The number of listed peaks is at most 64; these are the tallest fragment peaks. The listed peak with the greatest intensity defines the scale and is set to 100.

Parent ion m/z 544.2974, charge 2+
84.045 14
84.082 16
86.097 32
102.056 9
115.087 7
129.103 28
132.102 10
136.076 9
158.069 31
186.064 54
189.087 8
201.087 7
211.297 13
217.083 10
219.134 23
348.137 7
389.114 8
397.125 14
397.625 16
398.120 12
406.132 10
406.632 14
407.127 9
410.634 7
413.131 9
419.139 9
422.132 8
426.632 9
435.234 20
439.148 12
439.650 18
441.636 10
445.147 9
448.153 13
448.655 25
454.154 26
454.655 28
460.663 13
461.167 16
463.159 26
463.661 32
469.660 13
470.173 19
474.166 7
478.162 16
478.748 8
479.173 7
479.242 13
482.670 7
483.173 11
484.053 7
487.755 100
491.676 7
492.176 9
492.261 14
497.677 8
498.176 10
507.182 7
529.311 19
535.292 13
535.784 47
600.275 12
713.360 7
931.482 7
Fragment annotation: [(84.045, "immonium E-H2O"), (86.097, "immonium L/I"), (102.056, "immonium E"), (132.102, "y1"), (219.134, "y2"), (435.234, "b7^2"), (478.748, "b8^2"), (535.292, "p-H2O^2"), (535.784, "p-NH3^2"), (600.275, "b5"), (713.360, "b6"), (931.482, "y8")]
Peptide call: RAEENIRSL (80%); alternatively RAQEDISRL (15%)
Different peptides fit this precursor.

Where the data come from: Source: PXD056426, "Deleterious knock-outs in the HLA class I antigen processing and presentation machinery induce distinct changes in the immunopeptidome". Sampled organism(s): Homo sapiens. HLA-I complexes immunoprecipitated with cross-linked W6/32 antibody from 10^8 cells, C18 desalting, iRT spike-in; Easy-nLC 1200 with 450 mm C18 column, 120 min gradient, Q Exactive HF-X, DDA Top20 and DIA. Which protease was used? None; the peptides were measured undigested. Note that fragmentation was by HCD.